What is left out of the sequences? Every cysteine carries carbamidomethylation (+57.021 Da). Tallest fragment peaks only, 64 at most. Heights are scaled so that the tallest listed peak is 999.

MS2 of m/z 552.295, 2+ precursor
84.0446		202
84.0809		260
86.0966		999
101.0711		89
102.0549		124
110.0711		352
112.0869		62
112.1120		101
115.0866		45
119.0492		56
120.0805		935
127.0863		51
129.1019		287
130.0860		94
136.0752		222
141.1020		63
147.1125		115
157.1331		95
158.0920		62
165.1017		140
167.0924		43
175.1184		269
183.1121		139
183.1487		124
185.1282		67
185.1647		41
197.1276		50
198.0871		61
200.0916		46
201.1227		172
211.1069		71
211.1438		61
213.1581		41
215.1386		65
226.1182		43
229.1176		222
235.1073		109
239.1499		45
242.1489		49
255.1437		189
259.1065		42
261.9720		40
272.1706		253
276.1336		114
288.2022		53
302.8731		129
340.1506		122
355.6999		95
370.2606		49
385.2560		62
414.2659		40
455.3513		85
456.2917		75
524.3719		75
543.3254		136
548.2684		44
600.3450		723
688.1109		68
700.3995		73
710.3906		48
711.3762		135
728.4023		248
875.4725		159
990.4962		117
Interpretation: LDFQGSAIPR
Estimated probability: 99%
Runners-up: n/a
Chemical formula: C49H78N14O15; Calculated mass: 1102.5771 Da; Matched intensity: 63%; Taxon: Mus musculus; Peptide ends: one end was not made by the enzyme; Order not fixed by the main ion series: none
Peak annotations:
imm(Q-NH3) 84.0446
imm(L/I) 86.0966
imm(Q) 101.0711
imm(R-NH3) 112.0869
imm(F) 120.0805
int. AI-CO 157.1331
y1-NH3 158.0920
y1 175.1184
int. IP-CO 183.1487
int. AI 185.1282
a2 201.1227
b2-H2O 211.1069
int. IP 211.1438
b2 229.1176
y2-NH3 255.1437
y2 272.1706
int. FQ 276.1336
y7-H2O 2+ 355.6999
y3 385.2560
y4 456.2917
y5 543.3254
y6 600.3450
y7-H2O 710.3906
y7-NH3 711.3762
y7 728.4023
y8 875.4725
y9 990.4962

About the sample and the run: Species: Mus musculus. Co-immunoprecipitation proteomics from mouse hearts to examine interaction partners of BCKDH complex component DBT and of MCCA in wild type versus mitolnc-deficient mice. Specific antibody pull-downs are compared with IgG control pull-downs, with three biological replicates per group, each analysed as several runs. Recorded for this sample: genotype: wild type; treatment: anti-MCCA antibody pull-down. Proteins were cut into peptides with trypsin. Which instrument and fragmentation? Q Exactive and HCD.